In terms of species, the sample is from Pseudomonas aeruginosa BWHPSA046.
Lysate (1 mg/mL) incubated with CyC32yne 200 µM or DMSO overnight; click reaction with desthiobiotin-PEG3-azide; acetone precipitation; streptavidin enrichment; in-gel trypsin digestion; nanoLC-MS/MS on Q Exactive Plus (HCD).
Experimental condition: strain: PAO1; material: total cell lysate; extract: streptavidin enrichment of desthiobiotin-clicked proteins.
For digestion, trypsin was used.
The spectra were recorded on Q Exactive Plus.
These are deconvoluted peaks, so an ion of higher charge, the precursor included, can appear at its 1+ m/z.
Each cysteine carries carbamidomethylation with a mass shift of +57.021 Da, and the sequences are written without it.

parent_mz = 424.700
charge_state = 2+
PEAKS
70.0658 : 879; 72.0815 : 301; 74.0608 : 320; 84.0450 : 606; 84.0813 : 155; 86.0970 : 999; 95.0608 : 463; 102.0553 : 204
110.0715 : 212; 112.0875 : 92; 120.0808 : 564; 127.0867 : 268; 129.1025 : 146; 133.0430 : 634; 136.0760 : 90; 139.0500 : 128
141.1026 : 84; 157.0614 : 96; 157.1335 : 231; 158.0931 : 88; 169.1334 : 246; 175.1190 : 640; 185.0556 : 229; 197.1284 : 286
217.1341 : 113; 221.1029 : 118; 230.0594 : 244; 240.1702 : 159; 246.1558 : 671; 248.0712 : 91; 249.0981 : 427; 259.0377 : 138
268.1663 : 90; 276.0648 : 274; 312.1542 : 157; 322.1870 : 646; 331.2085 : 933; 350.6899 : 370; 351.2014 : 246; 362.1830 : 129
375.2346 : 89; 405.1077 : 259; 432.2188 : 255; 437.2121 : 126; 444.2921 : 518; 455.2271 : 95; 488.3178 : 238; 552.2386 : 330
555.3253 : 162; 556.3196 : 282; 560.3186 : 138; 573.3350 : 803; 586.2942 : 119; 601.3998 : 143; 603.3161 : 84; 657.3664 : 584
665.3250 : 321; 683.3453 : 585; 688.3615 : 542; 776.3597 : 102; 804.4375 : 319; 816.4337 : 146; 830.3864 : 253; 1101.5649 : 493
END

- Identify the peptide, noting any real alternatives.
  CDELGVR
Confidence: very strong

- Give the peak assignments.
  72.0815 immonium V
84.0450 immonium E-H2O
86.0970 immonium L/I
102.0553 immonium E
112.0875 immonium R-NH3
133.0430 a1
158.0931 y1-NH3
175.1190 y1
248.0712 a2
276.0648 b2
331.2085 y3
405.1077 b3
444.2921 y4
555.3253 y5-H2O
573.3350 y5
688.3615 y6